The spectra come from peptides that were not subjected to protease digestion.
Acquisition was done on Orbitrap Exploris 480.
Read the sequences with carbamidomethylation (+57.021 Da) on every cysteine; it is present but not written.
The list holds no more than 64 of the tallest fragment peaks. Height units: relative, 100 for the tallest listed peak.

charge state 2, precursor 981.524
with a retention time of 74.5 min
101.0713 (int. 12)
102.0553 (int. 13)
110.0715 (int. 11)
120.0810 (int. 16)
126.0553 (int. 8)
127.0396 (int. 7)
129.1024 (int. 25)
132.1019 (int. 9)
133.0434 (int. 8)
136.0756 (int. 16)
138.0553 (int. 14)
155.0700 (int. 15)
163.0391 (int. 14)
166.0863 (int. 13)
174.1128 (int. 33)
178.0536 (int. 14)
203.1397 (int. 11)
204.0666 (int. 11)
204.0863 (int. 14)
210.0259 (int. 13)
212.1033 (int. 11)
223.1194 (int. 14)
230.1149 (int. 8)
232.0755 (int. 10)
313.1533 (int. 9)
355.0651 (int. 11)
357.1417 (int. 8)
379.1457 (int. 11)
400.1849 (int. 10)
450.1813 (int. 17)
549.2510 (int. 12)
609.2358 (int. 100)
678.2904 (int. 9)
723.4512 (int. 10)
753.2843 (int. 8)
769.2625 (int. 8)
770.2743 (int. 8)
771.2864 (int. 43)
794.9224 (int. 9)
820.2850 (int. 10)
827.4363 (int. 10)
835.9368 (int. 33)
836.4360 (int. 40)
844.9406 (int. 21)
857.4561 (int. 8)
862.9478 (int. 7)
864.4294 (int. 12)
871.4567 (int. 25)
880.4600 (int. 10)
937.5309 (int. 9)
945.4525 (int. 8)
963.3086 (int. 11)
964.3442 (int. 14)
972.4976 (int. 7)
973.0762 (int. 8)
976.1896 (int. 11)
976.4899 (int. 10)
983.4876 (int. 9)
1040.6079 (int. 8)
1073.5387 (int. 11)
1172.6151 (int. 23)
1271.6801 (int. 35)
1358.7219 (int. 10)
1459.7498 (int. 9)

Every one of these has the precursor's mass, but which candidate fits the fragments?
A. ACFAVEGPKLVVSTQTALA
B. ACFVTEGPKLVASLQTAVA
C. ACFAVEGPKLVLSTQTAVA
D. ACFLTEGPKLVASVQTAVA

A (ACFAVEGPKLVVSTQTALA). b and y ions matched in the spectrum: 13 for A, 2 for B, 7 for C and 2 for D.

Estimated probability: 99%
Fragment matches:
101.0713	Q immonium
102.0553	E immonium
120.0810	F immonium
133.0434	C(cam) immonium
203.1397	y2
232.0755	b2
379.1457	b3
450.1813	b4
549.2510	b5
678.2904	b6
835.9368	b16-H2O²⁺
836.4360	b16-NH3²⁺
844.9406	b16²⁺
871.4567	b17-H2O²⁺
880.4600	b17²⁺
1073.5387	b10
1172.6151	b11
1271.6801	b12
1358.7219	b13
1459.7498	b14